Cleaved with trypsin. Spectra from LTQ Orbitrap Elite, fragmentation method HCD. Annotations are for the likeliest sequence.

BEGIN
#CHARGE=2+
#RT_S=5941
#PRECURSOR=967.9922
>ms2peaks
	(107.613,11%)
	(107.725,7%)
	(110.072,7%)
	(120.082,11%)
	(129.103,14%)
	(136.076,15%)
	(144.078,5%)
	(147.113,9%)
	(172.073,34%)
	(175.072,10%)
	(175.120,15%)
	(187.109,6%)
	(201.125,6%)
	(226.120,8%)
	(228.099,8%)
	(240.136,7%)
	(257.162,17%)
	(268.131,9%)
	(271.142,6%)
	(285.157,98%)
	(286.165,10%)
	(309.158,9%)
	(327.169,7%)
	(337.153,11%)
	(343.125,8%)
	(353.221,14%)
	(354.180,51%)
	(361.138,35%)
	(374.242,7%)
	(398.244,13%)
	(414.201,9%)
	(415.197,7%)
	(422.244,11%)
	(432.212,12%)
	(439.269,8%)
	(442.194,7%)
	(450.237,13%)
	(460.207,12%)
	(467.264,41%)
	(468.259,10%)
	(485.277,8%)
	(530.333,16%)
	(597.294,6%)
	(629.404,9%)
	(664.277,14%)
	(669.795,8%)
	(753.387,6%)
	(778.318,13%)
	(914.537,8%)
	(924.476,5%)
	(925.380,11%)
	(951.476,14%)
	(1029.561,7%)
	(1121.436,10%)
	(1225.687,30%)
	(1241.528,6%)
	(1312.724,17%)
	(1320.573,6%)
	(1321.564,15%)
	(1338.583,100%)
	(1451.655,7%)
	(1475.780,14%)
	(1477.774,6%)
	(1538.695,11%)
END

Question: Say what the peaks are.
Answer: 147.113 (y1 +K); 374.242 (y3 +NL); 530.333 (y5 +GV); 629.404 (y6 +V); 914.537 (y9 +GEV); 1029.561 (y10 +D); 1225.687 (y12 +PV); 1312.724 (y13 +S); 1475.780 (y14 +Y); 924.476 (y18^2); 175.072 (b2 +SS); 361.138 (b4 +AD); 460.207 (b5 +V); 129.103 (y1-H2O); 228.099 (b3-H2O); 343.125 (b4-H2O); 442.194 (b5-H2O); 432.212 (a5); 271.142 (internal GVN); 597.294 (internal PVDGEV); 136.076 (imm Y)

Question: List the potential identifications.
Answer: SSADVYSPVDGEVVGVNLK
Confidence: very high, 99%

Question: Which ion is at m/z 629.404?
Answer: The peak at m/z 629.404 is assigned to y6, which represents the last 6 residues (VGVNLK), charge 1+.

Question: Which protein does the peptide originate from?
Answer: Glycine cleavage system H protein (GCV3, Q5AKX1), residues 107 to 125.

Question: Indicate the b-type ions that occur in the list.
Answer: b2, b4 and b5.